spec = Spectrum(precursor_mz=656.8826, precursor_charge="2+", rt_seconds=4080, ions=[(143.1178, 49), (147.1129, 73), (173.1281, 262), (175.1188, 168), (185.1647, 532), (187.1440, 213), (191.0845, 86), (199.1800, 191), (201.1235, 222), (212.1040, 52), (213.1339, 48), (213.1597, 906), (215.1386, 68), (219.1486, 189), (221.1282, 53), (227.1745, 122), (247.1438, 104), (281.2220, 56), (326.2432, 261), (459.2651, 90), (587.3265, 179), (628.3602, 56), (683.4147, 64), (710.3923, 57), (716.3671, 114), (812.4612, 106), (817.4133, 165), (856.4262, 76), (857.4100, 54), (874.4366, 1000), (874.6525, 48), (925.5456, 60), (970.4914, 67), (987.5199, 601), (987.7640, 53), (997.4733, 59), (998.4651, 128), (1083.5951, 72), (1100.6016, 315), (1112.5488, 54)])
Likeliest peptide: VLLLGTEQGVQR
Confidence: 0.99
Alternative assignments: none found
Molecular formula: C57H101N17O18; Theoretical neutral mass: 1311.7510 Da; Mass error: -0.3 ppm; Share of listed intensity explained: 68%; Cleavages seen: 8 of 11; Species: Cupriavidus metallidurans; Stretches of unproven order: V1-L2, G9-Q11
Matched peaks: y1 at 175.1188 | y4 at 459.2651 | y5 at 587.3265 | y6 at 716.3671 | y7 at 817.4133 | y8 at 874.4366 | y9 at 987.5199 | y10 at 1100.6016 | b2 at 213.1597 | b3 at 326.2432 | y8-18 at 856.4262 | y8-17 at 857.4100 | y9-17 at 970.4914 | a2 at 185.1647 | internal LL-28 at 199.1800 | internal LL at 227.1745

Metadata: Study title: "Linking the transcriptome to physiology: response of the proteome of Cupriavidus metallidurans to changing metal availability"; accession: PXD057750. Taxon: Cupriavidus metallidurans CH34. Conditions of this sample: medium: Tris-buffered mineral salt medium with sodium gluconate. The enzyme used for digestion was trypsin. Peptides were fragmented with HCD and the spectra were recorded on Orbitrap Exploris 480.